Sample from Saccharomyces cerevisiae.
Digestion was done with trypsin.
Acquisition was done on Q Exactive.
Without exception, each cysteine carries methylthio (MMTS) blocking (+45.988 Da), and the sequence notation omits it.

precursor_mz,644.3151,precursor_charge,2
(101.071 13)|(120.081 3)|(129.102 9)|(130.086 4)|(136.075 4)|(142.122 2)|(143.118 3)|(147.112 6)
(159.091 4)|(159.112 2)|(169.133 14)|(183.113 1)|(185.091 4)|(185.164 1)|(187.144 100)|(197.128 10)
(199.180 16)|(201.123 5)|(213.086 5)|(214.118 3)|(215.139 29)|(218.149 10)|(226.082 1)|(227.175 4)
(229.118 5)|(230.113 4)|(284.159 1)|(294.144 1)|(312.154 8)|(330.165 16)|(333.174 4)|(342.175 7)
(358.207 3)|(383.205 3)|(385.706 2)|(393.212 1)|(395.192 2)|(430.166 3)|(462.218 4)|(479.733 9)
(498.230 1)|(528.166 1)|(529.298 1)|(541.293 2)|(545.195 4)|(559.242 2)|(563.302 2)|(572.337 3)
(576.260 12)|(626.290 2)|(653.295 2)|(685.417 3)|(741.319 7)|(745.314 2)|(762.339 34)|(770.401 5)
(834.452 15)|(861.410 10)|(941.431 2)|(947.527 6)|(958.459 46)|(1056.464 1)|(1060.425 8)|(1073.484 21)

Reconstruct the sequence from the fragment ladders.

The precursor m/z of 644.3151 at charge 2+ translates to a neutral mass of 1286.616 Da.

Take water plus a proton (19.018) as the start and read the y series from the C-terminus:
y1 147.112: +128.094 = K
y2 218.149: +71.037 = A
y3 333.174: +115.025 = D
y4 462.218: +129.044 = E
y5 576.260: +114.042 = N
y6 762.339: +186.079 = W
y7 861.410: +99.071 = V
y8 958.459: +97.049 = P
y9 1073.484: +115.025 = D
Intact peptide (MH+) less the final y ion: 214.14 = maybe L/I + T; order not shown

b series read N-terminus first; origin at a proton (1.007):
b2 215.139: +214.132 = maybe L/I + T; order not shown
b3 330.165: +115.026 = D

Putting the steps together: [gap 214.132]DPVWNEDAK. This is not a full sequence.

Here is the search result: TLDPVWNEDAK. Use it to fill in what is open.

TL accounts for the 214.132 gap (calc. 214.132).
Peptide mass: 1286.614 Da (calculated).

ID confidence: high
Peak identities: 129.102 (y1-H2O+), 130.086 (y1-NH3+), 147.112 (y1+), 159.091 (immonium W), 185.091 (DP-CO internal), 187.144 (a2+), 197.128 (b2-H2O+), 201.123 (y2-NH3+), 213.086 (DP internal), 215.139 (b2+), 218.149 (y2+), 229.118 (LD internal), 312.154 (b3-H2O+), 330.165 (b3+), 333.174 (y3+), 383.205 (PVW internal), 462.218 (y4+), 479.733 (y8++), 498.230 (DPVW internal), 545.195 (WNED internal), 576.260 (y5+), 626.290 (PVWNE internal), 741.319 (PVWNED internal), 745.314 (y6-NH3+), 762.339 (y6+), 861.410 (y7+), 941.431 (y8-NH3+), 958.459 (y8+), 1056.464 (y9-NH3+), 1073.484 (y9+)